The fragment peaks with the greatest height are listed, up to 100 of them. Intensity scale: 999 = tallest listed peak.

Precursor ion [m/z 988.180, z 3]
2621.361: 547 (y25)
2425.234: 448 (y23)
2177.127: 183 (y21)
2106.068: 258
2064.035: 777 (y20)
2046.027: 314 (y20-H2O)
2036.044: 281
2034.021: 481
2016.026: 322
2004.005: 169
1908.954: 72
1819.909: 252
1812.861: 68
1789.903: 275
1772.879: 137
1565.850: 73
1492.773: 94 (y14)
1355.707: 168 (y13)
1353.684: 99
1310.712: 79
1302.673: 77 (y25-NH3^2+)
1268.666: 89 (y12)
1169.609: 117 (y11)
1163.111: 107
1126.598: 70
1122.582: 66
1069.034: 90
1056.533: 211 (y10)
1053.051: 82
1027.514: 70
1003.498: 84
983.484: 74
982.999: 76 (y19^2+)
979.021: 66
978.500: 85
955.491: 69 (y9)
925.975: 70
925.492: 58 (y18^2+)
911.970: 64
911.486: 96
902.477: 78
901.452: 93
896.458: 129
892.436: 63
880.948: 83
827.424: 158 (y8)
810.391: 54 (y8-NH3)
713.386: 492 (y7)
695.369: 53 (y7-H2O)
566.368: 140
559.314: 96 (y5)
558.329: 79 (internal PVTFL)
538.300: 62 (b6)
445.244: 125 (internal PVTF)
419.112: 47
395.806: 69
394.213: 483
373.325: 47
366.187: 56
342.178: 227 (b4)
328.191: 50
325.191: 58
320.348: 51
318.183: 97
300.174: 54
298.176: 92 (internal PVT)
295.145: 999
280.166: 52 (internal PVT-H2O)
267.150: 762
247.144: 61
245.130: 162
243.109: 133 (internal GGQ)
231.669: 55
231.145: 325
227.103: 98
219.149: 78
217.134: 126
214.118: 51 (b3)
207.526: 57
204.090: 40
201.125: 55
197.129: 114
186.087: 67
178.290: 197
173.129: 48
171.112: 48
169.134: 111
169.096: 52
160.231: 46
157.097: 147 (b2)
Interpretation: VGGQPVTFLVDTGAQHSVLTQNPGPLSDK 0.99
PTMs: none | Chemical formula: C130H208N36O43 | Theoretical neutral mass: 2961.5196 Da | Organism: Mus musculus | Order not shown by the fragments: V1-G2, P5-V6, T7-F8, T12-Q15, P23-G24, P25-K29

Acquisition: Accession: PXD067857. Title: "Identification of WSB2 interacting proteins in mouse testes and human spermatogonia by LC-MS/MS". Species listed for the study: Homo sapiens and Mus musculus. Proteins were cut into peptides with trypsin. Measured on Orbitrap Fusion Lumos. Where isotope peaks gave a fragment's charge, it was converted to its singly charged m/z.